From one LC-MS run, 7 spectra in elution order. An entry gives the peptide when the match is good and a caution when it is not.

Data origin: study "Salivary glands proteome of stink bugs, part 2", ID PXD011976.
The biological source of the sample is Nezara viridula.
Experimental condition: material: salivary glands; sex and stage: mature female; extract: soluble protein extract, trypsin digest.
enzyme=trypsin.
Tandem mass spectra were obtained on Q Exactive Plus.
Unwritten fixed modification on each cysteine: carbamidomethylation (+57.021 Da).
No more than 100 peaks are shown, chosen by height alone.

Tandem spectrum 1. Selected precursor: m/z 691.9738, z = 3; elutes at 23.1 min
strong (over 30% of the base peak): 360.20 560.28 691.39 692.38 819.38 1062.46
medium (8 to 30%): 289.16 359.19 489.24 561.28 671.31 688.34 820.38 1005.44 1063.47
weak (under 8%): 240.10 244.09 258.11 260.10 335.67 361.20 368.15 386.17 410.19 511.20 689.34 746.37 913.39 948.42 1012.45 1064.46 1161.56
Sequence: no confident match

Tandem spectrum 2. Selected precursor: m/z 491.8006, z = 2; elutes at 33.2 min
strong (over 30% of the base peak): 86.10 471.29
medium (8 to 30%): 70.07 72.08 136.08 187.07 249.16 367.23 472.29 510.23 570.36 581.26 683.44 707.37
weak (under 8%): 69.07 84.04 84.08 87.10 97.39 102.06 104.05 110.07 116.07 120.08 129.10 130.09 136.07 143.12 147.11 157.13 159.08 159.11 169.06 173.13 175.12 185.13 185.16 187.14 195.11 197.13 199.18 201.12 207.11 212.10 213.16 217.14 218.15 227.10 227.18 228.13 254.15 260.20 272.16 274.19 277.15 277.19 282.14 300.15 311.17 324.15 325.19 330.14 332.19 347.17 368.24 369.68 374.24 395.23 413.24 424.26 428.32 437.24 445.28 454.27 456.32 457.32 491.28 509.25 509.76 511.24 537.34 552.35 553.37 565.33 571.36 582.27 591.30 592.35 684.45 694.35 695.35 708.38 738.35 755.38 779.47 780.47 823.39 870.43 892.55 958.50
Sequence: AIDIVNLPK, probability 0.20 or AIIDVNLPK, probability 0.10 or none of these, probability 0.70
Explained peaks under the best match: 70.07 -> immonium P, 72.08 -> immonium V, 84.08 -> immonium K-NH3, 86.10 -> immonium L/I, 87.10 -> immonium L/I isotope, 129.10 -> y1-H2O, 130.09 -> y1-NH3, 147.11 -> y1, 157.13 -> a2, 185.13 -> b2, 185.16 -> int. IV-CO, 213.16 -> int. IV, 228.13 -> int. NL, 272.16 -> a3, 282.14 -> b3-H2O, 300.15 -> b3, 325.19 -> int. NLP, 395.23 -> b4-H2O, 413.24 -> b4, 424.26 -> int. VNLP, 471.29 -> y4, 472.29 -> y4 isotope, 570.36 -> y5, 571.36 -> y5 isotope, 683.44 -> y6, 684.45 -> y6 isotope

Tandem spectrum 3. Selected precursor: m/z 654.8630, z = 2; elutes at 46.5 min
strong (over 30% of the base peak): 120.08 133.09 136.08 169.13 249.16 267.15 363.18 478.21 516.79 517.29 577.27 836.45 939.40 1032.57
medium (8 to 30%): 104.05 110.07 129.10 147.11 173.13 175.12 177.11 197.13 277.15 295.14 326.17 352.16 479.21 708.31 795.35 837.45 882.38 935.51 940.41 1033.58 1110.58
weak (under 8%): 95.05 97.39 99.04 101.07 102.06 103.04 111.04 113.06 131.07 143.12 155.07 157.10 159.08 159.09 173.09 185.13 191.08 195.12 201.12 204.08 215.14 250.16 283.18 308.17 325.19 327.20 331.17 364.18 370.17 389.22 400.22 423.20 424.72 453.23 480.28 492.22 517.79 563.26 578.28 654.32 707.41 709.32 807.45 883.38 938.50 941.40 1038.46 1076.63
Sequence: LYPVENIFSVK, probability 0.90
Explained peaks: 102.06 -> immonium E, 120.08 -> immonium F, 129.10 -> y1-H2O, 136.08 -> immonium Y, 147.11 -> y1, 249.16 -> a2, 250.16 -> a2 isotope, 277.15 -> b2, 326.17 -> int. PVE, 480.28 -> y4, 516.79 -> y9++, 517.29 -> y9++ isotope, 517.79 -> y9++ 2nd isotope, 707.41 -> y6, 836.45 -> y7, 837.45 -> y7 isotope, 935.51 -> y8, 1032.57 -> y9, 1033.58 -> y9 isotope

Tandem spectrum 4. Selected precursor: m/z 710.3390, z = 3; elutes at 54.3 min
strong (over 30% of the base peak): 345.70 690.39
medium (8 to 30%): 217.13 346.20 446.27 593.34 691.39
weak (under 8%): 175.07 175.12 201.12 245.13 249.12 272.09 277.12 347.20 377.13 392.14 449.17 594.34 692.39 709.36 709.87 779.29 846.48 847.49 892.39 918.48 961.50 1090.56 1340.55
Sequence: EVSDHDNGRESGRHLQHR, probability 0.50 or none of these, probability 0.50
Explained peaks: 175.12 -> y1, 201.12 -> a2, 345.70 -> y5++, 346.20 -> y5++ isotope, 690.39 -> y5, 691.39 -> y5 isotope, 779.29 -> b7-H2O, 846.48 -> y6, 847.49 -> y6 isotope

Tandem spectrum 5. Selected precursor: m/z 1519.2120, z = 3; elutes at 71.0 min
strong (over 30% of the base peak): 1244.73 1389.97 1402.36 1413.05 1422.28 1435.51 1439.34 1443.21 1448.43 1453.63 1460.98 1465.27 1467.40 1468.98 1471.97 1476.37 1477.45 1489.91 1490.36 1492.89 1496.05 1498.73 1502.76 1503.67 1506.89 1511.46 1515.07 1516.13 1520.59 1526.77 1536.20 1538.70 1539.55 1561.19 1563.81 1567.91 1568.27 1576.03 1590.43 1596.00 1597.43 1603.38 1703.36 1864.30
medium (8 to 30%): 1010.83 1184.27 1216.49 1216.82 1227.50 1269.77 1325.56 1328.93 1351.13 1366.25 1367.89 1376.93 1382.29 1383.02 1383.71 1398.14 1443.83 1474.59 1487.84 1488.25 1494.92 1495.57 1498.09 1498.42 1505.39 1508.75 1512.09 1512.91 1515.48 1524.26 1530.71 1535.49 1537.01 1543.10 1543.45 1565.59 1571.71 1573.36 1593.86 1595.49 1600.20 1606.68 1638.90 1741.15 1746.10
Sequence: none found

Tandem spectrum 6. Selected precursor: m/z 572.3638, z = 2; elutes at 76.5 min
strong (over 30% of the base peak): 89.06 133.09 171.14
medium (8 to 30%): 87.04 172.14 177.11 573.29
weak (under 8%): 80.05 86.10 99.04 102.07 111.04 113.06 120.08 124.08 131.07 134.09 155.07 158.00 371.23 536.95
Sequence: no reliable match

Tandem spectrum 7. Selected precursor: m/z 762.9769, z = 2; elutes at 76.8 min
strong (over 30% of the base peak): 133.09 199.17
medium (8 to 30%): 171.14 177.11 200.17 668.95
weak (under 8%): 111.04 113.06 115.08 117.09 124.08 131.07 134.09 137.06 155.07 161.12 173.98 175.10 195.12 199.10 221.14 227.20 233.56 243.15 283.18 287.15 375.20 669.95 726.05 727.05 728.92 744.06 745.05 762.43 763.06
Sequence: unassigned